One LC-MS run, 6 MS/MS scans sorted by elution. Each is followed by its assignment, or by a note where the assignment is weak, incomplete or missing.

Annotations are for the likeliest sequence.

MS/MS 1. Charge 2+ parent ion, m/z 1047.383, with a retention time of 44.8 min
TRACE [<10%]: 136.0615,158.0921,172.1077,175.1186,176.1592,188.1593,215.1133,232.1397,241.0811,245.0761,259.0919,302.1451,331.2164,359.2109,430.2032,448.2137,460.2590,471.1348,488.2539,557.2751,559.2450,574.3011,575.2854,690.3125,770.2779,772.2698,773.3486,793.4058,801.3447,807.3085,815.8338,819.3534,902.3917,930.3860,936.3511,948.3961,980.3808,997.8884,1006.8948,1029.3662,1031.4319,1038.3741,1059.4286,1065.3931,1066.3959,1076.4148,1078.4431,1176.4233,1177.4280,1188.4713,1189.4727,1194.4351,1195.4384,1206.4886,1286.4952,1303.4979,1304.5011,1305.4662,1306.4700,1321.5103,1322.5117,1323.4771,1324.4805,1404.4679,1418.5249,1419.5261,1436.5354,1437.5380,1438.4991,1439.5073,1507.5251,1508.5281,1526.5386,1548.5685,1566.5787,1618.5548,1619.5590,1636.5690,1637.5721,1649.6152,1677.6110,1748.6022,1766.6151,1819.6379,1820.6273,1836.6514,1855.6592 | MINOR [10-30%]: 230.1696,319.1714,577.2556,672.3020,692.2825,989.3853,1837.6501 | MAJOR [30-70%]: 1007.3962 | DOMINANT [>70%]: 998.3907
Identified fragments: {"998.39": "precursor-H3PO4 2+ isotope", "577.26": "y5", "692.28": "y6", "672.30": "b4-H3PO4", "230.17": "cleaved tag", "319.17": "y3", "359.21": "b1", "1419.53": "b10-H3PO4 isotope", "1324.48": "y11 isotope", "488.25": "b2", "175.12": "y1", "448.21": "y4", "1304.50": "b9-H3PO4 isotope", "1637.57": "y14-H3PO4 isotope", "557.28": "b3-H3PO4", "331.22": "a1", "1508.53": "y13-H3PO4 isotope", "158.09": "y1-NH3", "1323.48": "y11", "997.89": "precursor-H3PO4 2+", "1306.47": "y11-H2O isotope", "1059.43": "b7-H3PO4", "1303.50": "b9-H3PO4", "807.31": "y7", "460.26": "a2", "930.39": "b6-H3PO4", "1418.52": "b10-H3PO4", "801.34": "b5-H3PO4", "936.35": "y8", "1066.40": "y9 isotope", "1439.51": "y12 isotope", "302.15": "y3-NH3", "1065.39": "y9", "559.25": "y5-H2O", "1195.44": "y10 isotope", "1305.47": "y11-H2O", "1189.47": "b8-H3PO4 isotope", "232.14": "y2", "1507.53": "y13-H3PO4", "1194.44": "y10", "770.28": "b4", "1188.47": "b8-H3PO4", "1038.37": "precursor-NH3 2+", "215.11": "y2-NH3", "1177.43": "y10-H2O isotope", "430.20": "y4-H2O", "1438.50": "y12", "1176.42": "y10-H2O", "1636.57": "y14-H3PO4"}
Potential peptides:
- (+229.16)-EES(+79.97)DEEEEDDEESGR as its M+1 isotope (prob. 0.99)
Organism: Homo sapiens; Measured neutral mass: 2092.751 Da (M+1 peak); Order taken from the database: none

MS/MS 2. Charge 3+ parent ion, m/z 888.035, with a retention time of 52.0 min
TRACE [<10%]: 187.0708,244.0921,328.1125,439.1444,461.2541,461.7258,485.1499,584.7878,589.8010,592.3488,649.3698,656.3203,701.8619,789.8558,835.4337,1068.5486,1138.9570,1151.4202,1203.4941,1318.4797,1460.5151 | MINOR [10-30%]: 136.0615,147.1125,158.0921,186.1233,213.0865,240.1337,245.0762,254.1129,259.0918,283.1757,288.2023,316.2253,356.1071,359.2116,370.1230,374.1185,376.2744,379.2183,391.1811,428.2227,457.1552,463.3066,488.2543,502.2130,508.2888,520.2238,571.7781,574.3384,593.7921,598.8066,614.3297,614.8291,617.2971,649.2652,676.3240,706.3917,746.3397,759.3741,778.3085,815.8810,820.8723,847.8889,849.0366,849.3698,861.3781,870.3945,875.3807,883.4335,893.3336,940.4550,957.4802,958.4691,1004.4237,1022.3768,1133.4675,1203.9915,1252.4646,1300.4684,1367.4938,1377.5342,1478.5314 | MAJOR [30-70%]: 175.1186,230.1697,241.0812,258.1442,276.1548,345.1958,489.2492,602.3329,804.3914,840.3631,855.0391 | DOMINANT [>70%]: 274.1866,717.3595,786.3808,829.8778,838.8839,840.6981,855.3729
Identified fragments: {"855.37": "precursor-H3PO4 3+ isotope", "175.12": "y1", "230.17": "cleaved tag", "855.04": "precursor-H3PO4 3+", "875.38": "b5", "1004.42": "b6", "1377.53": "b9", "746.34": "b4", "379.22": "y6-H3PO4 2+", "288.20": "y2", "1133.47": "b7", "593.79": "y10-H3PO4 2+", "617.30": "b3", "186.12": "y3-H3PO4 2+", "359.21": "b1", "488.25": "b2", "158.09": "y1-NH3"}
Potential peptides:
- (+229.16)-EEEEEEEEDQEGDRETT(+79.97)IR as its M+1 isotope (prob. 0.65)
- (+229.16)-EEEEEEEEDQEGDRET(+79.97)TIR as its M+1 isotope (prob. 0.30)
The doubt is over which residue is modified.
Organism: Homo sapiens; Measured neutral mass: 2661.083 Da (M+1 peak)

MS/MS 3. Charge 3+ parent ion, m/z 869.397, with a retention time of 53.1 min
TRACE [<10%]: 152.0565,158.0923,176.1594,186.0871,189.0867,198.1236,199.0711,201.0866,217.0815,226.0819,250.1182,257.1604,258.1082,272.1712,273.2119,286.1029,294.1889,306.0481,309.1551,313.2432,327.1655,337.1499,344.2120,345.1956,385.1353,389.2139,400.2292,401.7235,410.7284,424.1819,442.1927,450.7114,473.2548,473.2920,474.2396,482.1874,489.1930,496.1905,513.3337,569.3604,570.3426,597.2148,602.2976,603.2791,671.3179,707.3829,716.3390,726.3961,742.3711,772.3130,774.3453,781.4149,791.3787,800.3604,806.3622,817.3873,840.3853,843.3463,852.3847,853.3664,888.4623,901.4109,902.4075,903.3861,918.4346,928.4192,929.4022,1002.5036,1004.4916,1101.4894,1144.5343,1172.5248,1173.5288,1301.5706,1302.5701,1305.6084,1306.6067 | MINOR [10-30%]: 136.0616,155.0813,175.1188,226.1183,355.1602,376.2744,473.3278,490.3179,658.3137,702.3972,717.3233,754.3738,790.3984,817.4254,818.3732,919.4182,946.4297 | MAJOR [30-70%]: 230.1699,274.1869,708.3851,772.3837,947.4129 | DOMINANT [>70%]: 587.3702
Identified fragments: {"587.37": "y3", "947.41": "b6", "230.17": "cleaved tag", "376.27": "y1", "717.32": "b4", "226.12": "internal PGA", "355.16": "internal EPGA", "919.42": "a6", "702.40": "y4", "817.43": "y5", "818.37": "b5", "490.32": "y2", "929.40": "b6-H2O", "888.46": "y6", "294.19": "y3 2+", "602.30": "b3", "1002.50": "y7", "1101.49": "b8", "800.36": "b5-H2O", "442.19": "internal PGAES", "473.25": "b2", "1173.53": "b9 isotope", "1172.52": "b9", "1302.57": "b10 isotope", "570.34": "y3-NH3", "258.11": "internal GAE", "344.21": "b1", "1301.57": "b10", "473.29": "y2-NH3", "1306.61": "y10 isotope", "1305.61": "y10", "1144.53": "a9", "569.36": "y3-H2O"}
Potential peptides:
- (+229.16)-NEEN(+0.98)TEPGAESSENADDPNK(+229.16) (prob. 0.75)
- (+229.16)-N(+0.98)EENTEPGAESSENADDPNK(+229.16) (prob. 0.20)
The doubt is over which residue is modified.
Organism: Homo sapiens; Measured neutral mass: 2605.169 Da

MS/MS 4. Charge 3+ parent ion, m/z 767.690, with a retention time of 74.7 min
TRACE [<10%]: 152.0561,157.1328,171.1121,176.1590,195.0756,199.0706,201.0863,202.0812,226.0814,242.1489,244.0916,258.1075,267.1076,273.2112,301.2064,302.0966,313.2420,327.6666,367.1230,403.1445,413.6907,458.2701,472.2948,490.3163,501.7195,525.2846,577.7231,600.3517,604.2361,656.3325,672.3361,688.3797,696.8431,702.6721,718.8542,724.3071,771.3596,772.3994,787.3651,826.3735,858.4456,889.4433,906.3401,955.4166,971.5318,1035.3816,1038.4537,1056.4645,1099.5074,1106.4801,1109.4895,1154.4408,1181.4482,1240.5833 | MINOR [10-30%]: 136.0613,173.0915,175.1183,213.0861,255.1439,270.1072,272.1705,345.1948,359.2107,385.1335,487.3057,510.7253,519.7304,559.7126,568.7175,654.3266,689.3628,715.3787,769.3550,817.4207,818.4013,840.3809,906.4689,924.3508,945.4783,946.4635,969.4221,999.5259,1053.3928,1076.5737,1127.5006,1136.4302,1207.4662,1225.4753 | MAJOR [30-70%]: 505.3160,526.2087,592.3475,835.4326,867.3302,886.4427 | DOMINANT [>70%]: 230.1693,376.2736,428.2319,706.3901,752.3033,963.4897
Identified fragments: {"376.27": "y1", "428.23": "b2-H3PO4", "963.49": "y7", "230.17": "cleaved tag", "706.39": "y4", "752.30": "b4", "526.21": "b2", "592.35": "y3", "505.32": "y2", "835.43": "y5", "867.33": "b5", "1136.43": "b8-H2O", "946.46": "y7-NH3", "924.35": "b6", "1207.47": "b9-H2O", "906.47": "y6", "1053.39": "b7", "1225.48": "b9", "1127.50": "b9-H3PO4", "1076.57": "y8", "769.36": "b5-H3PO4", "654.33": "b4-H3PO4", "817.42": "y5-H2O", "345.19": "b1", "487.31": "y2-H2O", "173.09": "internal TA", "818.40": "y5-NH3", "945.48": "y7-H2O", "171.11": "internal IG", "226.08": "internal EN-H2O", "955.42": "b7-H3PO4", "302.10": "internal EN(+0.98)G", "201.09": "internal AE", "688.38": "y4-H2O", "258.11": "internal GAE", "906.34": "b6-H2O", "525.28": "b3-H3PO4", "826.37": "b6-H3PO4", "244.09": "internal EN", "202.08": "internal NS", "1035.38": "b7-H2O", "242.15": "internal AIG", "1240.58": "b10-H3PO4", "403.14": "internal N(+0.98)GET", "889.44": "y6-NH3", "724.31": "a4", "1056.46": "b8-H3PO4", "1154.44": "b8"}
Potential peptides:
- (+229.16)-DT(+79.97)PEN(+0.98)GETAIGAENSEK(+229.16) (prob. 0.90)
Organism: Homo sapiens; Measured neutral mass: 2300.048 Da; Order taken from the database: P3-E4

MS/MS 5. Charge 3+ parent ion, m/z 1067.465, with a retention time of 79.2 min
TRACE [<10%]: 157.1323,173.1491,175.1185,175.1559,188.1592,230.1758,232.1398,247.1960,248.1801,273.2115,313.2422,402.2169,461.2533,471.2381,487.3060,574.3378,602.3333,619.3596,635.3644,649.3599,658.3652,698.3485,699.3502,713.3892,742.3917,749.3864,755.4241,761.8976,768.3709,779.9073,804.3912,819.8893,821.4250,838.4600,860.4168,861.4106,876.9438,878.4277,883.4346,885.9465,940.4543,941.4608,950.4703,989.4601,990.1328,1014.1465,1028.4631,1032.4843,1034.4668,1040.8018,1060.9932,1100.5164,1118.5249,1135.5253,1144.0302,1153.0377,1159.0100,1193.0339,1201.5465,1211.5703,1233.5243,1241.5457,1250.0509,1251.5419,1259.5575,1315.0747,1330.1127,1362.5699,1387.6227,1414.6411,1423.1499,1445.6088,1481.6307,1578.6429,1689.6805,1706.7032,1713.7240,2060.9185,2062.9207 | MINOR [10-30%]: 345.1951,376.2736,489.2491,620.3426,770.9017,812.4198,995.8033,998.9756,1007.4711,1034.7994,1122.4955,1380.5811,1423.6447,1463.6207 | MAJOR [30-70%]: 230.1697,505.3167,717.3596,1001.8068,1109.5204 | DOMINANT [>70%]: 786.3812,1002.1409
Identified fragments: {"786.38": "b6-H3PO4", "230.17": "cleaved tag", "505.32": "y2", "1109.52": "y15-H3PO4 2+", "345.20": "b1", "1034.80": "precursor-H3PO4 3+ isotope", "1007.47": "y6", "770.90": "b11-H3PO4 2+", "376.27": "y1", "1463.62": "y10-H3PO4", "1380.58": "y9", "620.34": "y3", "1122.50": "y7", "749.39": "y4", "1251.54": "y8", "602.33": "y3-H2O", "878.43": "y5", "989.46": "y6-H2O", "755.42": "internal PGK(+229.16)QD", "1034.47": "precursor-H3PO4 3+", "402.22": "b2", "699.35": "b5-H3PO4", "649.36": "b9-H3PO4 2+", "1578.64": "y11-H3PO4", "487.31": "y2-H2O", "819.89": "b11 2+", "1153.04": "y16-H3PO4 2+", "941.46": "b8-H3PO4 isotope", "1233.52": "y8-H2O", "1362.57": "y9-H2O", "713.39": "b10-H3PO4 2+", "1032.48": "y13-H3PO4 2+", "698.35": "b9 2+", "940.45": "b8-H3PO4", "1060.99": "y14-H3PO4 2+", "860.42": "y5-H2O", "471.24": "b3-H3PO4", "883.43": "b7-H3PO4", "658.37": "internal GK(+229.16)QD", "1706.70": "y12-H3PO4"}
Potential peptides:
- (+229.16)-N(+0.98)GS(+79.97)LDSPGK(+229.16)QDT(+79.97)EEDEEEDEK(+229.16) as its M+1 isotope (prob. 0.90)
Organism: Homo sapiens; Measured neutral mass: 3199.373 Da (M+1 peak); Order taken from the database: S3-K9, Q10-D11

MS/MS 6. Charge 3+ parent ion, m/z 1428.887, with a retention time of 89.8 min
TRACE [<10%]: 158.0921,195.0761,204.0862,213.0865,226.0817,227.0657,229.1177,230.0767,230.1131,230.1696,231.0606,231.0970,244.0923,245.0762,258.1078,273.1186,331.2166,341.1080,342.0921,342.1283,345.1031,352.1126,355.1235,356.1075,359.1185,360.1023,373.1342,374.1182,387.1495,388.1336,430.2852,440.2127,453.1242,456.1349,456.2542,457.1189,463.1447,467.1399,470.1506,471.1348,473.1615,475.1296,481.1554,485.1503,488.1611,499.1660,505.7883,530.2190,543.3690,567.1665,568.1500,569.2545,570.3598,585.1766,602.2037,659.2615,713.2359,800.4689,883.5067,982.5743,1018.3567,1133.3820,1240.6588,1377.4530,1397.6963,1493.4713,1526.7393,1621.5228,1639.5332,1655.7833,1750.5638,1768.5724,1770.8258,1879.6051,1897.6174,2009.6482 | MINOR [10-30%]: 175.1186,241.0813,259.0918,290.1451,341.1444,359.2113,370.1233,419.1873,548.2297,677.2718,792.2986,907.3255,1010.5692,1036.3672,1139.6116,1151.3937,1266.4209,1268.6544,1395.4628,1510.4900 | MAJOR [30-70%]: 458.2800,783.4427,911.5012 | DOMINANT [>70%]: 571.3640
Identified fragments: {"571.36": "b3", "458.28": "b2", "783.44": "b5", "911.50": "b6", "1010.57": "b7", "241.08": "internal EE-H2O", "175.12": "y1", "259.09": "internal EE", "792.30": "y6", "677.27": "y5", "359.21": "b1", "1139.61": "b8", "290.15": "y2", "548.23": "y4", "1151.39": "y9", "1036.37": "y8", "907.33": "y7", "419.19": "y3", "1266.42": "y10", "1268.65": "b9", "1510.49": "y12", "341.14": "internal PDQ", "370.12": "internal EEE-H2O", "1395.46": "y11", "1397.70": "b10", "430.29": "a2", "1526.74": "b11", "543.37": "a3", "659.26": "y5-H2O", "388.13": "internal EEE", "1639.53": "y13", "213.09": "internal PD", "1018.36": "y8-H2O", "245.08": "internal ED", "356.11": "internal EED-H2O", "230.17": "cleaved tag", "244.09": "internal DQ", "1377.45": "y11-H2O", "883.51": "a6", "1768.57": "y14", "1655.78": "b12", "258.11": "internal QE", "982.57": "a7", "1621.52": "y13-H2O", "231.10": "internal EE-CO", "230.11": "internal QE-CO", "230.08": "internal ND", "331.22": "a1", "227.07": "internal ED-H2O", "342.09": "internal DED-H2O", "1750.56": "y14-H2O", "360.10": "internal DED", "1897.62": "y15", "569.25": "internal PDQVE", "359.12": "internal END", "488.16": "internal EEND", "440.21": "internal PDQV", "341.11": "internal END-H2O", "231.06": "internal DD", "473.16": "internal NDDQ", "373.13": "internal EEN", "345.10": "internal NDD", "530.22": "y4-H2O", "158.09": "y1-NH3", "1240.66": "a9", "273.12": "y2-NH3", "387.15": "internal QEE", "2009.65": "y16-NH3", "1879.61": "y15-H2O", "475.13": "internal DEDD", "374.12": "internal EED", "229.12": "internal VE", "1133.38": "y9-H2O", "1493.47": "y12-NH3", "355.12": "internal EEN-H2O"}
Potential peptides:
- (+229.16)-EVLPDQVEEEEENDDQEEEEEDEDDEDDEEEDR as its M+2 isotope (prob. 0.95)
Organism: Homo sapiens; Measured neutral mass: 4283.639 Da (M+2 peak); Order taken from the database: P4-D5, N13-E18

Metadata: Sample species: Homo sapiens. The study compares the proteome and phosphoproteome of the K562 chronic myeloid leukemia cell line with an imatinib-resistant derivative (ImR), cultured with or without imatinib, to find mediators of tyrosine kinase inhibitor resistance. Further TMT plexes compare ImR cells with LIN28A shRNA knockdown against scrambled control, and K562 cells overexpressing LIN28A against empty vector. Each run is a high-pH fraction of one multiplexed TMT-11plex pool, so conditions are mixed within each run. SP3 cleanup, LysC/trypsin digestion, TMT-11plex labelling with pervanadate-treated pTyr booster channel; SH2-superbinder pTyr enrichment then Ti4+-IMAC pSer/pThr enrichment; high-pH reversed-phase fractionation; nanoLC C18 on a Q Exactive Plus in DDA mode. Sample conditions: material: cells; medium: IMDM with GlutaMAX and 10% fetal bovine serum; extract: pSer/pThr phosphopeptides (Ti4+-IMAC). The peptides result from digestion with trypsin. Fragment spectra were generated by HCD and measured on Q Exactive Plus.